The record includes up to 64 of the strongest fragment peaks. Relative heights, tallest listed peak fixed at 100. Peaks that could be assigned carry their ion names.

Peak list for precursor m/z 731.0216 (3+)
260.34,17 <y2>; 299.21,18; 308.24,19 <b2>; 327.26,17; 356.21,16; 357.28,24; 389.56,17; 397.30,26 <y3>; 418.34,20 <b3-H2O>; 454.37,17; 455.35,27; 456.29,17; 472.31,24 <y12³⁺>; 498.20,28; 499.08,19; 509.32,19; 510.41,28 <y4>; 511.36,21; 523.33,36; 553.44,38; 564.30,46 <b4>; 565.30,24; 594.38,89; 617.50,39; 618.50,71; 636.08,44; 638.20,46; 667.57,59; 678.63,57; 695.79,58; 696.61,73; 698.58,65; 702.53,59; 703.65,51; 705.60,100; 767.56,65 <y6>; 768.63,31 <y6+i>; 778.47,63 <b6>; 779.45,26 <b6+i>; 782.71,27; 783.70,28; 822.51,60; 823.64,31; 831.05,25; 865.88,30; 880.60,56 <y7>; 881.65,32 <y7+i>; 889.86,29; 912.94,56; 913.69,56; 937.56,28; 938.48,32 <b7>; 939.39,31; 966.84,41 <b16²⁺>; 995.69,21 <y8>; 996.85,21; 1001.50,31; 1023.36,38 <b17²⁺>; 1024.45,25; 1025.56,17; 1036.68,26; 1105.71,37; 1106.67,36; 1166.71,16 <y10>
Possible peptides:
* [+57.0215]-HIQQVDC[+57.0215]SGNDLEQLHIK | 0.40
* H[+57.0215]IQQVDC[+57.0215]SGNDLEQLHIK | 0.30
Same sequence; the site is what is uncertain.
Precursor neutral mass: 2190.043 Da

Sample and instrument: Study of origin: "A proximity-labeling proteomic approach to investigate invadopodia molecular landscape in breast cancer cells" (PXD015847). Species of origin: Homo sapiens. Peptides were produced with trypsin as the protease. Mass spectrometer: LTQ Orbitrap Velos. Expect fragment mass errors of up to 0.5 m/z.